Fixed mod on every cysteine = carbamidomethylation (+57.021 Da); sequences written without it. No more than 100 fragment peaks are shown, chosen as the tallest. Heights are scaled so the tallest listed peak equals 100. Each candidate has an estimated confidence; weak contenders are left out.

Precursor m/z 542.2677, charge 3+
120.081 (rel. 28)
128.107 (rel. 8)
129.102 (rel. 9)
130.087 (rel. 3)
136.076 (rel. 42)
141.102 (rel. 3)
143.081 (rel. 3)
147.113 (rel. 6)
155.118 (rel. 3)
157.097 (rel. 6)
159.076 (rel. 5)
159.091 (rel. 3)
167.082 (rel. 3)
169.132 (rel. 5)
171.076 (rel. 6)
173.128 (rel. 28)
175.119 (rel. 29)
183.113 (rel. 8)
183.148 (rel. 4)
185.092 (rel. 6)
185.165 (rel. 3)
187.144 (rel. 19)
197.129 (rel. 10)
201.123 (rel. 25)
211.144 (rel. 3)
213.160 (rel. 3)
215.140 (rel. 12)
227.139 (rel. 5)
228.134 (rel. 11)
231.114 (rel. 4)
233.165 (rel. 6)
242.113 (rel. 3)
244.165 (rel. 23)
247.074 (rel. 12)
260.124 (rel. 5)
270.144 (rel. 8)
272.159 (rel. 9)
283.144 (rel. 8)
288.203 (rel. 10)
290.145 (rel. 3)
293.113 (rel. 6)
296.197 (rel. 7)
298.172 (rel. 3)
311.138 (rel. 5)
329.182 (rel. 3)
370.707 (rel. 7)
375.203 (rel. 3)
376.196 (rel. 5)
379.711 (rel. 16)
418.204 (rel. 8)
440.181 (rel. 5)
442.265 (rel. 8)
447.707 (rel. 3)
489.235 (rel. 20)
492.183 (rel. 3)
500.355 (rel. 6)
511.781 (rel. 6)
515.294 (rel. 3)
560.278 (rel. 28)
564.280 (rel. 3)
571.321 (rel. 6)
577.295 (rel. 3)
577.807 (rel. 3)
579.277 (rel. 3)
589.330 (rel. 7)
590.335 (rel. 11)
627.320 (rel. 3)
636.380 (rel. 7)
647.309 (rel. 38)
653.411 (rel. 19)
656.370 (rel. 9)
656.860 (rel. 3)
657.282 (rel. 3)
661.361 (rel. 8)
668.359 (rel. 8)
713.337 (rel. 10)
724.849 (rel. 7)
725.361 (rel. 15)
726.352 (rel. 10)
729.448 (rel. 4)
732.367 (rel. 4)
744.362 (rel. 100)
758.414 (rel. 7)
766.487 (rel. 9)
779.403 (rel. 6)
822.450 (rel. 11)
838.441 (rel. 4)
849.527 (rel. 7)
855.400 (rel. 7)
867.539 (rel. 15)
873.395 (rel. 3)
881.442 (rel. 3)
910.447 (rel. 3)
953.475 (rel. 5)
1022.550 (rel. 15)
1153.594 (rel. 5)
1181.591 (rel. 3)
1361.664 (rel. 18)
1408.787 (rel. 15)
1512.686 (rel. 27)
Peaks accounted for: 175.12 = y1 +R; 290.15 = y2 +D; 418.20 = y3 +Q; 489.24 = y4 +A; 560.28 = y5 +A; 647.31 = y6 +S; 744.36 = y7 +P; 873.40 = y8 +E; 215.14 = b2 +LT; 442.27 = b4 +VQ; 589.33 = b5 +F; 881.44 = b7 +YE; 726.35 = y7-H2O; 855.40 = y8-H2O; 197.13 = b2-H2O; 296.20 = b3-H2O; 571.32 = b5-H2O; 187.14 = a2; 329.18 = TVQ internal; 375.20 = VQF internal; 440.18 = FYE internal; 120.08 = Imm-F; 136.08 = Imm-Y
Interpretation: LTVQFYEPSAAQDR
Estimated confidence: confident, 99%
Mods: none
Molecular formula: C72H109N19O24
Explained intensity: 41%
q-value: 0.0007
Order taken from the database: L1-T2, V3-Q4

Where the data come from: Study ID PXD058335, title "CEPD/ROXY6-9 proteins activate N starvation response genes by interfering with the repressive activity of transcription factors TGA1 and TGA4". The sample was obtained from Arabidopsis thaliana. The sample: strain: Col-0; material: root; treatment: biotin 150 µM, 1 h; extract: streptavidin pull-down of biotinylated proteins. Digestion was done with trypsin. Note that the instrument was Q Exactive HF. Fragment m/z values are singly charged equivalents where a charge could be assigned, and as recorded otherwise.